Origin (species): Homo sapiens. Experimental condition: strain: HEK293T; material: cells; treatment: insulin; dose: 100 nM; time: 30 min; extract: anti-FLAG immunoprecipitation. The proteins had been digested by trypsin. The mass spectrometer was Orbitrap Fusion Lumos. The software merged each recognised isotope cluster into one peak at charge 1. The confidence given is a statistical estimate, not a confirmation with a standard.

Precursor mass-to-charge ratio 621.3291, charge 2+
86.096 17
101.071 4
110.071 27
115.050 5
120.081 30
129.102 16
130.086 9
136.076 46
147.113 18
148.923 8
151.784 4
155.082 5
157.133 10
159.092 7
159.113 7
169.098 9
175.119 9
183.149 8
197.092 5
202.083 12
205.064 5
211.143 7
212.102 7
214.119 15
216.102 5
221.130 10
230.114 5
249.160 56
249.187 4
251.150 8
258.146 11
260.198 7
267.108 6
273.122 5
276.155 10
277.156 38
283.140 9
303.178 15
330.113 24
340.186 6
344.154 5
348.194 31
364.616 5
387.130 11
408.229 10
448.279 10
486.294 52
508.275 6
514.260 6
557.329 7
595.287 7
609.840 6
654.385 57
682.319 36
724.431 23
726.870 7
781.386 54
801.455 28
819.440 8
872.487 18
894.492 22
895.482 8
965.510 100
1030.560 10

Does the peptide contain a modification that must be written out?
The answer is no.

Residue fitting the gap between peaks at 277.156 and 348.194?
The peaks are 71.038 apart, matching alanine (A) with residue mass 71.037.

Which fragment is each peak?
| m/z | ion |
|---|---|
| 175.119 | y1 +R |
| 303.178 | y2 +Q |
| 595.287 | y4 +YE |
| 682.319 | y5 +S |
| 781.386 | y6 +V |
| 965.510 | y8 +AI |
| 277.156 | b2 +YI |
| 348.194 | b3 +A |
| 249.160 | a2 |
| 86.096 | imm. L/I |
| 101.071 | imm. Q |
| 136.076 | imm. Y |

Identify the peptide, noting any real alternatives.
{"YIAIVSYEQR": "confident, 99%"}

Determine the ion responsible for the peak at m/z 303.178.
The peak at m/z 303.178 is assigned to y2, which represents the last 2 residues (QR), charge 1+.

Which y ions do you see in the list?
y1, y2, y4, y5, y6 and y8.

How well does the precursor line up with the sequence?
A theoretical m/z of 621.3299 puts the error at -1.2 ppm.

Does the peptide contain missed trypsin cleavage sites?
There are none.